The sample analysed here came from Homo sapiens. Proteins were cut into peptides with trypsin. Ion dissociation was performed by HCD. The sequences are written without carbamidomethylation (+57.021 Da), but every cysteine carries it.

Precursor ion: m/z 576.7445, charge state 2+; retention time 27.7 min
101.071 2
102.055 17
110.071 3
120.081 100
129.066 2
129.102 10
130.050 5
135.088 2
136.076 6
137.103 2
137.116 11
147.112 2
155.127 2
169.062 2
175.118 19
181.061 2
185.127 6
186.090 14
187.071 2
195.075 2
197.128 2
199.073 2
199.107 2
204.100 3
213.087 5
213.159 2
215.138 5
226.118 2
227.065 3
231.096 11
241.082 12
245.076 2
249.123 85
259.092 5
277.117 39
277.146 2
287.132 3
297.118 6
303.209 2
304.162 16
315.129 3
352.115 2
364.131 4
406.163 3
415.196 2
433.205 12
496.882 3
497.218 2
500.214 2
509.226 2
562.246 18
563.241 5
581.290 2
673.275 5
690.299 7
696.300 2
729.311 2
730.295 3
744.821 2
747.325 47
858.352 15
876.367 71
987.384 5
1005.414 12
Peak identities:
y1 175.118
y2 304.162
y3 433.205
y4 562.246
y5 690.299
y6 747.325
y7 876.367
y8 1005.414
b2 277.117
b3 406.163
y2-17 287.132
y3-18 415.196
y5-17 673.275
y6-18 729.311
y6-17 730.295
y7-18 858.352
a2 249.123
int. EG-18 169.062
int. EG 187.071
int. Q(deam)E-28 231.096
int. Q(deam)E-18 241.082
int. Q(deam)E 259.092
int. EGQ-18 297.118
int. EGQ 315.129
immonium Q 101.071
immonium E 102.055
immonium F 120.081
Sequences that fit: {"FQ(deam)EGQEEER": "99%"}
Molecular formula: C47H69N13O21
Calculated mass: 1151.4731 Da
Cleavages seen: 8 of 8
Organism: Homo sapiens
Order not fixed by the main ion series: none